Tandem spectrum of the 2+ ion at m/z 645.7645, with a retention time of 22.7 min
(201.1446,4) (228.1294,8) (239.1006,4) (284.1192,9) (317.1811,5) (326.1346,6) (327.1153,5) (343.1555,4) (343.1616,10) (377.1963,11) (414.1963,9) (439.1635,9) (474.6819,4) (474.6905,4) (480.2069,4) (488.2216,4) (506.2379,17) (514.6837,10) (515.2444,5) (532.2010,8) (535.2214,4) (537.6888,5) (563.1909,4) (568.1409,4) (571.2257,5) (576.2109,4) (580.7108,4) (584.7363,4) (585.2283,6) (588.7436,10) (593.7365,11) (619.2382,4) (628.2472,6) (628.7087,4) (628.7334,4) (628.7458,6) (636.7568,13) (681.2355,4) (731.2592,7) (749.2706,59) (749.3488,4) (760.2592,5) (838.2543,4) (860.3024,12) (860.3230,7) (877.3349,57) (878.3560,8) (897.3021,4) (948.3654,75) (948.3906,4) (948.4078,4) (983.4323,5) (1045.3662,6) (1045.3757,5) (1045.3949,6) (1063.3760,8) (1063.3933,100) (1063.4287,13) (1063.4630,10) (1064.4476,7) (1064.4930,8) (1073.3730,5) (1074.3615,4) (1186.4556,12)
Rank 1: NLDAQY[+79.9663]EMAR, probability 99%
Mods: phosphorylation on Y6 | Calculated mass: 1289.5112 Da | Mass error: +2.6 ppm | Share of listed intensity explained: 63% | Backbone bonds with an ion: 8 of 9 | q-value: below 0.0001 | Protein: Arginine/serine-rich coiled-coil protein 2 (RSRC2, Q7L4I2) | Location: 402-411 | Stretches of unproven order: A9-R10
Peaks accounted for: y8 at 1063.3933, y7 at 948.3654, y5 at 749.2706, y6 at 877.3349, y4 at 506.2379, p-H2O++ at 636.7568, y6-NH3 at 860.3024, y3 at 377.1963, b3 at 343.1616, y9++ at 588.7436, y6++ at 439.1635, b4 at 414.1963, y8++ at 532.2010, y5-H2O at 731.2592, b3-NH3 at 326.1346, b8 at 1045.3662, y8-H2O at 1045.3757, y7++ at 474.6819, y4-H2O at 488.2216, b7-NH3 at 897.3021

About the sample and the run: This sample is of Homo sapiens origin. Sample details: strain: HEK293T; material: cell lysate; extract: TiO2 phosphopeptide enrichment. The digesting enzyme was trypsin.